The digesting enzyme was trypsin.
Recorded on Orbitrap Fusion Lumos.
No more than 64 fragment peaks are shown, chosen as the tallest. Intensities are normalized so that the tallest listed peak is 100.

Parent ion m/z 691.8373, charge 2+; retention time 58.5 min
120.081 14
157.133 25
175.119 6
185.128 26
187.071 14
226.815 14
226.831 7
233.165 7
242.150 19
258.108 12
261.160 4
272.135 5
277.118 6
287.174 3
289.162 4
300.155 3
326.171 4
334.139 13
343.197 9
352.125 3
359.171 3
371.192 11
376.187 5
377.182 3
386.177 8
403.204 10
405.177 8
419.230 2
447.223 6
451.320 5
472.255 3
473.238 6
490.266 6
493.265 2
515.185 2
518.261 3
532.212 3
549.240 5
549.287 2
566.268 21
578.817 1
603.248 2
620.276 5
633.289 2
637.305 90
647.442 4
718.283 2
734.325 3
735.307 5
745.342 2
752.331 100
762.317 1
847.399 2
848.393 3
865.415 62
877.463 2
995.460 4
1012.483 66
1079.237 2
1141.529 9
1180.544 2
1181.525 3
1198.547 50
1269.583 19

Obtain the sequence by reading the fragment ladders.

Precursor m/z 691.8373 at 2+ works out to 1381.660 Da neutral mass.

y-ion series, C-terminus onward, starting at 19.018 (water plus a proton):
y1 175.119: +156.101 = R
y2 289.162: +114.043 = N
y3 403.204: +114.042 = N
y4 566.268: +163.064 = Y
y5 637.305: +71.037 = A
y6 752.331: +115.026 = D
y7 865.415: +113.084 = L/I
y8 1012.483: +147.068 = F
y9 1141.529: +129.046 = E
y10 1198.547: +57.018 = G
y11 1269.583: +71.036 = A
The gap from the last y ion to the whole peptide (MH+) is 113.08, which corresponds to L/I

In the b series, reading runs from the N-terminus and begins at a proton (1.007):
b2 185.128: +184.121 = a gap that may be A + L/I (this step gives no order)
b3 242.150: +57.022 = G
b4 371.192: +129.042 = E
b5 518.261: +147.069 = F

Match = LAGEFLDAYNNR, mass (calc.) = 1381.663 Da. The masses do not tell L from I, so that choice is not read from the ladders.

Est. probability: 99%
Peak identities:
| m/z | ion |
|---|---|
| 752.331 | y6 |
| 637.305 | y5 |
| 1012.483 | y8 |
| 865.415 | y7 |
| 1198.547 | y10 |
| 185.128 | b2 |
| 157.133 | a2 |
| 566.268 | y4 |
| 1269.583 | y11 |
| 242.150 | b3 |
| 187.071 | int GE |
| 120.081 | imm. F |
| 334.139 | int GEF |
| 258.108 | int AGE |
| 371.192 | b4 |
| 403.204 | y3 |
| 343.197 | a4 |
| 1141.529 | y9 |
| 386.177 | y3-NH3 |
| 405.177 | int AGEF |
| 233.165 | int FL-CO |
| 175.119 | y1 |
| 490.266 | a5 |
| 277.118 | int EF |
| 447.223 | int GEFL |
| 620.276 | y5-NH3 |
| 735.307 | y6-NH3 |
| 549.240 | y4-NH3 |
| 376.187 | int FLD |
| 272.135 | y2-NH3 |
| 261.160 | int FL |
| 995.460 | y8-NH3 |
| 289.162 | y2 |
| 848.393 | y7-NH3 |
| 300.155 | int LDA |
| 1181.525 | y10-NH3 |
| 518.261 | b5 |
| 734.325 | y6-H2O |
| 1180.544 | y10-H2O |
| 847.399 | y7-H2O |